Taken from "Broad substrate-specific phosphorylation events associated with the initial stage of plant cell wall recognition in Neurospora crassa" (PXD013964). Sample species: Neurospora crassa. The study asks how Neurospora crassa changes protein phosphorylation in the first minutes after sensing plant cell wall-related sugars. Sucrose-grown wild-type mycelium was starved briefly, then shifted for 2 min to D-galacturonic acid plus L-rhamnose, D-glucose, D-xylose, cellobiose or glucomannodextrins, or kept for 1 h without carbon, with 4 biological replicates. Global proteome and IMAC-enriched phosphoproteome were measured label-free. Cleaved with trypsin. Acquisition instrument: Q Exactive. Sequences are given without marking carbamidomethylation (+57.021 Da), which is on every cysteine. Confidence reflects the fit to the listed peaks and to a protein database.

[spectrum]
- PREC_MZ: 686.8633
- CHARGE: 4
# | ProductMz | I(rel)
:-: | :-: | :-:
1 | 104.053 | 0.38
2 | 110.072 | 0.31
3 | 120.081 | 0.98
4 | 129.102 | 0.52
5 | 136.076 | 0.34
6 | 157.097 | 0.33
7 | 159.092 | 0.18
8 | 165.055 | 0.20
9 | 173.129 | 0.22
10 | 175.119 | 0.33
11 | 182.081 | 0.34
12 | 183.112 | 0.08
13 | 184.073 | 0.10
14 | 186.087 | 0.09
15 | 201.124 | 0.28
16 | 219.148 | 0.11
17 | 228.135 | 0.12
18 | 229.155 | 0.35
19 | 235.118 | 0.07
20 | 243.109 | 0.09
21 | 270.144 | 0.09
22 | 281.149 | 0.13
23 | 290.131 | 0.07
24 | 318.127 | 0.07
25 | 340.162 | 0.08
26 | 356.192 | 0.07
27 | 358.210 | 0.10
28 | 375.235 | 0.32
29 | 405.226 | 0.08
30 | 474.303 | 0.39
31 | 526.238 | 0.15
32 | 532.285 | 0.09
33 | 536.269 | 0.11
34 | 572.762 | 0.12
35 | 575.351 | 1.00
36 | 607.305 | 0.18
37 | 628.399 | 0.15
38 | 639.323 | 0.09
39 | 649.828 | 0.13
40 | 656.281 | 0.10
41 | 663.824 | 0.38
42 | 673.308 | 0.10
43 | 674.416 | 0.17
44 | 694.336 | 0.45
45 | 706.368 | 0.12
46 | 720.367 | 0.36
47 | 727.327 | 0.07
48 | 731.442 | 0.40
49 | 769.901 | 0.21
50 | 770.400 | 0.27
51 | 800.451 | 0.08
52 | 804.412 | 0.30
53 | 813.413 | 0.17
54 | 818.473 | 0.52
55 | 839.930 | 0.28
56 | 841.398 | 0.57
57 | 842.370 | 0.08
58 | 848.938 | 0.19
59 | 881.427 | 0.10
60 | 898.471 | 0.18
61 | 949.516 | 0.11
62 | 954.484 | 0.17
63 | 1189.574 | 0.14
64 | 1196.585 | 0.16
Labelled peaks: y1 +R 175.119, y3 +SL 375.235, y4 +V 474.303, y5 +T 575.351, y6 +V 674.416, y7 +G 731.442, y8 +S 818.473, y9 +M 949.516, b11 1189.574, b12(2+) +H 663.824, b13(2+) +L 720.367, b14(2+) +V 769.901, b15(2+) +S 813.413, b16(2+) +A 848.938, b17(2+) +V 898.471, y3-17 358.210, b15-18(2+) 804.412, b16-18(2+) 839.930, internal GV-28 129.102, internal GV 157.097, internal LS-28 173.129, internal LS-18 183.112, internal LS 201.124, internal LN 228.135, immonium M 104.053, immonium H 110.072, immonium Y 136.076, b14(2+) 13C 770.400
Peptide call: KLSNPSYGDLNHLVSAVMSGVTVSLR
Confidence in the match: 0.99
Formula: C119H198N34O38S
Calculated mass: 2743.4327 Da
Precursor mass error: -3.1 ppm
Backbone bonds with an ion: 14 of 25
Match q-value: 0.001
Precursor neutral mass: 2743.424 Da
Cleavage: one end was not made by the enzyme
Residues the ladder does not order: K1-N11, S24-L25